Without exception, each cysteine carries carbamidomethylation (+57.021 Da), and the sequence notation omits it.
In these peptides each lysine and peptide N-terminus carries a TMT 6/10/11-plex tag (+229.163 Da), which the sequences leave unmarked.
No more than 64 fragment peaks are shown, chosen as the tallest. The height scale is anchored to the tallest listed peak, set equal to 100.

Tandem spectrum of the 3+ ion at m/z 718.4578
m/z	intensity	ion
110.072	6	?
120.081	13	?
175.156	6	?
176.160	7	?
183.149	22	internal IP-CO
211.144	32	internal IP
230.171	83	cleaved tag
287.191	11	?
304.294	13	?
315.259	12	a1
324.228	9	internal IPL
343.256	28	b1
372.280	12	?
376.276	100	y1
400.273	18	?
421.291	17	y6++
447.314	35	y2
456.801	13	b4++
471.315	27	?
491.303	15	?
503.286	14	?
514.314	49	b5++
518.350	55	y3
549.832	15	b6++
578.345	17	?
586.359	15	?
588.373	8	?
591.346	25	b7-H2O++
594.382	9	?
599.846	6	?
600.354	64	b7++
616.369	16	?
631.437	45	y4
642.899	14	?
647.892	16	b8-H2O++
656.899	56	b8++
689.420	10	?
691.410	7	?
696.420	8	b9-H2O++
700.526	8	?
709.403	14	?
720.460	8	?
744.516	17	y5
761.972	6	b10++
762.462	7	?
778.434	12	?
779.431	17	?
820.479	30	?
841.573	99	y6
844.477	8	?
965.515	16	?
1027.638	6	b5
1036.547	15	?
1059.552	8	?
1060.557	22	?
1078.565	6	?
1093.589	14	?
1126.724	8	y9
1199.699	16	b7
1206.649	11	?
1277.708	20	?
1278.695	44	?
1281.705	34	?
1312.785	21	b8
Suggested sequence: LKPDDATIPLLAAK [confident]
Mods: only the fixed ones
Elemental formula: C91[13C]12H176N19[15N]3O26
Mass error: +3.5 ppm
Share of listed intensity explained: 61%
Bonds covered: 11 of 13
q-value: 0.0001
Protein match: Tetratricopeptide repeat protein 7B (Ttc7b, A0A8I6A7F1)
Location: 426-439
Species: Rattus norvegicus
Order taken from the database: K2-D4

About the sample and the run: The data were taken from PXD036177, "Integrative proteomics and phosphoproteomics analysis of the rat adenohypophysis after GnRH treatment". Sample: Rattus norvegicus. The sample: material: adenohypophysis; multiplexed conditions: negative control and GnRH (gonadorelin) treated. Digest: trypsin. For these measurements the instrument was Q Exactive HF and fragmentation was done by HCD.